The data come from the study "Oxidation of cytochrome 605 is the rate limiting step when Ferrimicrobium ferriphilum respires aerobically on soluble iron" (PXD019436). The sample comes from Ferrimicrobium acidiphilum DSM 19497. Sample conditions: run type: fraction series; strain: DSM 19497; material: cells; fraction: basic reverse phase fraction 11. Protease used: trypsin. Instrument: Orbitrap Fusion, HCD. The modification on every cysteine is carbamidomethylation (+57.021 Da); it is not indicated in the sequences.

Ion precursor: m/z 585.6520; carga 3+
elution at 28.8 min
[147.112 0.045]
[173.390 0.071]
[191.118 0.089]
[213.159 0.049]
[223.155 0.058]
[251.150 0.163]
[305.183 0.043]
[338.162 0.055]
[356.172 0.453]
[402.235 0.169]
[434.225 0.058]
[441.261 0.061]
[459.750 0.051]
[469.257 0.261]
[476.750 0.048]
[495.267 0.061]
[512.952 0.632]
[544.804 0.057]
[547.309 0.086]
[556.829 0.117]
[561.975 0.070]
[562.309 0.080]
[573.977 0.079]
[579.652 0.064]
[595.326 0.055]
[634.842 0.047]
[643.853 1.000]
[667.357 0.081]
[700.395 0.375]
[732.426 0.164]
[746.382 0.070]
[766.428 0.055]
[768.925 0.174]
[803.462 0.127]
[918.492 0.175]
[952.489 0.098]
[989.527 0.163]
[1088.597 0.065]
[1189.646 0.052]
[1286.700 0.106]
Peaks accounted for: y13^2 at 643.853; y15^3 at 512.952; b3 at 356.172; y14^2 at 700.395; b4 at 469.257; y9 at 918.492; y15^2 at 768.925; y8^2 at 402.235; y7 at 732.426; y10 at 989.527; internal HL at 251.150; y8 at 803.462; y13 at 1286.700; b9 at 952.489; a2 at 191.118; y5 at 547.309; b6 at 667.357; y16^3 isotope at 562.309; y16^3 at 561.975; y11 at 1088.597; p-H2O^3 at 579.652; y10^2 at 495.267; a4 at 441.261; internal HL-CO at 223.155; y4 at 434.225; y11^2 at 544.804; b7 at 766.428; b3-H2O at 338.162; y12^2 at 595.326; y12 at 1189.646; y9^2 at 459.750; b9^2 at 476.750; y13-H2O^2 at 634.842; y1 at 147.112; y3 at 305.183
Assignment: AFHLPTVADAGKIEASK (near certain, 99%)
Mods: none
Theoretical neutral mass: 1753.9363 Da
Error: -1.2 ppm
Share of listed intensity explained: 93%
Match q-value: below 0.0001
Protein match: Uncharacterized protein (FEAC_09450, A0A0D8FVC6)
Organism: Ferrimicrobium acidiphilum
Measured neutral mass: 1753.934 Da
Termini: one end was not made by the enzyme
Order taken from the database: G11-K12, A15-S16